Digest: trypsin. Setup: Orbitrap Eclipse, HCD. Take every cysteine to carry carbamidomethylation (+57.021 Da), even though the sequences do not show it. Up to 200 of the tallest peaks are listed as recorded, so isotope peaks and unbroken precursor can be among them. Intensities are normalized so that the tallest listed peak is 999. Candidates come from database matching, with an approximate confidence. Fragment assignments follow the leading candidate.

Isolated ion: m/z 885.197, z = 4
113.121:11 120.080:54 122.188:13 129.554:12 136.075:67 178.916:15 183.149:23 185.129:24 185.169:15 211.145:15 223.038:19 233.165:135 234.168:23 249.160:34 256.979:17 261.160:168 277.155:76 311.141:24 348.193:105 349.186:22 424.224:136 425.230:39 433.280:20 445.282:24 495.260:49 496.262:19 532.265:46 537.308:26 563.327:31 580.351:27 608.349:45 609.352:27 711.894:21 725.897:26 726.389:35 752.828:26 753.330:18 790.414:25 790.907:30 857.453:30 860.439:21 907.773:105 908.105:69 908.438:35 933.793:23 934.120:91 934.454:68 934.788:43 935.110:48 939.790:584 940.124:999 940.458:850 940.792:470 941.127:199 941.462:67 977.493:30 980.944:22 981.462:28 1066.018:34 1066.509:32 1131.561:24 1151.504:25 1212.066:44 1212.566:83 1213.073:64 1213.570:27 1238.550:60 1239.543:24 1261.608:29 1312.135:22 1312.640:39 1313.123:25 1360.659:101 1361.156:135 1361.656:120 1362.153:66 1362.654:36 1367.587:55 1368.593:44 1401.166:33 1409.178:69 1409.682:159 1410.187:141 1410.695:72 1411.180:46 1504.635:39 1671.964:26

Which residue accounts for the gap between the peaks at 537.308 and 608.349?
Measured gap 71.041 versus residue mass 71.037: a match to alanine (A).

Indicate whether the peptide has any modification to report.
Modifications to report: none.

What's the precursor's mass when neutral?
The expression (m/z − 1.00728) × 4 evaluates to 3536.759 Da.

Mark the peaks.
532.265 y4
860.439 y7
1151.504 y9
1238.550 y10
1367.587 y11
1504.635 y12
752.828 y12 2+
1066.018 y18 2+
1212.066 y20 2+
1261.608 y21 2+
1312.135 y22 2+
1360.659 y23 2+
1409.178 y24 2+
939.790 y24 3+
977.493 y25 3+
261.160 b2
424.224 b3
537.308 b4
608.349 b5
233.165 a2
580.351 a5
183.149 int LP-CO
185.129 int LA
211.145 int LP
249.160 int YL-CO
277.155 int YL
311.141 int FY
348.193 int YLA
495.260 int FYLA
120.080 F immonium
136.075 Y immonium
234.168 a2 isotope
425.230 b3 isotope
496.262 int FYLA isotope
609.352 b5 isotope
753.330 y12 2+ isotope
940.124 y24 3+ isotope
940.458 y24 3+ 2nd isotope
940.792 y24 3+ 3rd isotope
1212.566 y20 2+ isotope
1213.073 y20 2+ 2nd isotope
1213.570 y20 2+ 3rd isotope
1239.543 y10 isotope
1312.640 y22 2+ isotope
1361.156 y23 2+ isotope
1361.656 y23 2+ 2nd isotope
1362.153 y23 2+ 3rd isotope
1368.593 y11 isotope
1409.682 y24 2+ isotope
1410.187 y24 2+ 2nd isotope
1410.695 y24 2+ 3rd isotope

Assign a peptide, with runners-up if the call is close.
1) LFYLALPPTVYEAVTKNIHESCMSQIGWNR [secure, 99%]

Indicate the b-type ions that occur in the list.
b2, b3, b4 and b5.

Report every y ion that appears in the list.
y4, y7, y9, y10, y11, y12, y18, y20, y21, y22, y23, y24 and y25.